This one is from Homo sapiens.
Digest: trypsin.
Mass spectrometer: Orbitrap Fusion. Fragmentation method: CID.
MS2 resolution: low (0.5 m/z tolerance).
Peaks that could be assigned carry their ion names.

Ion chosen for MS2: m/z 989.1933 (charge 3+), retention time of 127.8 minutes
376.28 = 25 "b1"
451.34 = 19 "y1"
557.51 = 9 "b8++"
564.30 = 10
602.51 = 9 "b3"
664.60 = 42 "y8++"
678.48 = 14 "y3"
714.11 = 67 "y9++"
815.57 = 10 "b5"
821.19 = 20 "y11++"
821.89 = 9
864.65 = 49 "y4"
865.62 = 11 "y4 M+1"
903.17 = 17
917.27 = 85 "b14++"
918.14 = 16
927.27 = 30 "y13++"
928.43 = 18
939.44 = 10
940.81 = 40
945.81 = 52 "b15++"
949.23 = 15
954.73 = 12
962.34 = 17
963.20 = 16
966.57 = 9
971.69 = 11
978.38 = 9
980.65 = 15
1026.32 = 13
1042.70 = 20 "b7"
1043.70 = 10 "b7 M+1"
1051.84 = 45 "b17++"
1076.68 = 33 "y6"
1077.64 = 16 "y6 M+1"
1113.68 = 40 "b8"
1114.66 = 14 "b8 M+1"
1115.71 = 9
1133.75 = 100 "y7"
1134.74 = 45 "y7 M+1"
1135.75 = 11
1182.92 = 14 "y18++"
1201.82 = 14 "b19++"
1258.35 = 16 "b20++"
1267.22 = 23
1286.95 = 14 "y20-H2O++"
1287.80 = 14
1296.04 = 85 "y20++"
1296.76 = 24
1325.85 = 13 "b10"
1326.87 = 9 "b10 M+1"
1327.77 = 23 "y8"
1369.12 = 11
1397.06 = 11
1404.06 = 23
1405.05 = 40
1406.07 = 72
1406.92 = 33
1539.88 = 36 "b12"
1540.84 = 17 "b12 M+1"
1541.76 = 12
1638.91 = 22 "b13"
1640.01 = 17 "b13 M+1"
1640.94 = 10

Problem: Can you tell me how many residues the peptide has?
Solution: 21 residues long.

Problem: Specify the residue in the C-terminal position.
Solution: Lysine, symbol K.

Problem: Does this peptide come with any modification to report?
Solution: Yes, the peptide carries a TMTpro tag on the N-terminus, carbamidomethylation on H14 and a TMTpro tag on K21.

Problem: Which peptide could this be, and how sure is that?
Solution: (tmtpro)-APEVNLNAPDVDVH(cam)GPDWNLK(tmtpro) (fairly high)

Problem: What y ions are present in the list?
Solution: y1, y3, y4, y6, y7, y8, y9, y11, y13, y18 and y20.